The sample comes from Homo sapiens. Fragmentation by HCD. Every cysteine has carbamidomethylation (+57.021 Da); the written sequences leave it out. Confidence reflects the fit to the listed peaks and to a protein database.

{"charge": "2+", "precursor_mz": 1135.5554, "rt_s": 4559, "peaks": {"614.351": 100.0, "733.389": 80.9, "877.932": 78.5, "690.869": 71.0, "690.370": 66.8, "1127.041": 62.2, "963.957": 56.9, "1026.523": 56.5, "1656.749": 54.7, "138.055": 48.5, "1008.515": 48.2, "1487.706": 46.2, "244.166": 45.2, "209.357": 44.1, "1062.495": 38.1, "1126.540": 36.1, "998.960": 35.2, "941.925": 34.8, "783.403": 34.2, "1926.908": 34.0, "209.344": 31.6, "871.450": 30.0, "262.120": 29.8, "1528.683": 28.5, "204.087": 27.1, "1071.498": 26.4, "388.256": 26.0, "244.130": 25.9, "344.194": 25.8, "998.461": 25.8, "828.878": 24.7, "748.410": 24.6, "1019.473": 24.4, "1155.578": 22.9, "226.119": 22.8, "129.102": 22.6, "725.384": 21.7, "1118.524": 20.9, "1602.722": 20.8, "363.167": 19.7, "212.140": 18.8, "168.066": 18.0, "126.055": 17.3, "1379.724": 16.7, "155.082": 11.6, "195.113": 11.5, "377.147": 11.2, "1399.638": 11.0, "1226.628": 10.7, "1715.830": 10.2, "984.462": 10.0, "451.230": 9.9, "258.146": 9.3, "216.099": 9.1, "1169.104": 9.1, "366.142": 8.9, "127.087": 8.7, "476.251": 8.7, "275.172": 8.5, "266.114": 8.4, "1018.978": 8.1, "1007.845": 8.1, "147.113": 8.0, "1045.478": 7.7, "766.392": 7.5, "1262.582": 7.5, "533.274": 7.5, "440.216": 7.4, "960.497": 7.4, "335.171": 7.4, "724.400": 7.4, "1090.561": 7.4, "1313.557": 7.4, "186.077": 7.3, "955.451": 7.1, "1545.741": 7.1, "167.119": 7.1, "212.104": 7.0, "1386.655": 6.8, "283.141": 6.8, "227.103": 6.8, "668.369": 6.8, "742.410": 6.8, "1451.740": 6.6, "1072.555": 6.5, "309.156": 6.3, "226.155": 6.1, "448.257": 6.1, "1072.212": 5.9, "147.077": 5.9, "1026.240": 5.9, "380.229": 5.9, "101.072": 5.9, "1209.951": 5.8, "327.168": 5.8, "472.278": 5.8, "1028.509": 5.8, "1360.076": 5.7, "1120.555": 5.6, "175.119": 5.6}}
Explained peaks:
m/z 147.113: y(1) +K
m/z 275.172: y(2) +Q
m/z 388.256: y(3) +L
m/z 614.351: y(5) +PE
m/z 742.410: y(6) +Q
m/z 871.450: y(7) +E
m/z 1008.515: y(8) +H
m/z 1155.578: y(9) +F
m/z 1226.628: y(10) +A
m/z 1386.655: y(11) +C
m/z 1487.706: y(12) +T
m/z 1602.722: y(13) +D
m/z 1715.830: y(14) +L
m/z 1926.908: y(16) +PN
m/z 963.957: y(16)^2+
m/z 1071.498: y(18)^2+ +SQ
m/z 344.194: b(3) +KSQ
m/z 668.369: b(6) +PNL
m/z 783.403: b(7) +D
m/z 1262.582: b(11)
m/z 1399.638: b(12) +H
m/z 1528.683: b(13) +E
m/z 1656.749: b(14) +Q
m/z 828.878: b(14)^2+
m/z 941.925: b(16)^2+ +PE
m/z 998.461: b(17)^2+ +L
m/z 1062.495: b(18)^2+ +Q
m/z 129.102: y(1)-18
m/z 258.146: y(2)-17
m/z 724.400: y(6)-18
m/z 725.384: y(6)-17
m/z 955.451: y(16)-17^2+
m/z 1018.978: y(17)-18^2+
m/z 1019.473: y(17)-17^2+
m/z 327.168: b(3)-17
m/z 1126.540: precursor-18^2+
m/z 1127.041: precursor-17^2+
m/z 212.104: internal PN
m/z 216.099: internal SQ
m/z 226.119: internal QP
m/z 227.103: internal PE
m/z 440.216: internal PNLD
m/z 101.072: imm. Q
m/z 998.960: b(17)^2+ iso1
Top candidate: KSQPNLDTCAFHEQPELQK
Estimated confidence: 99%
PTMs: only the fixed ones | Precursor mass error: +7.3 ppm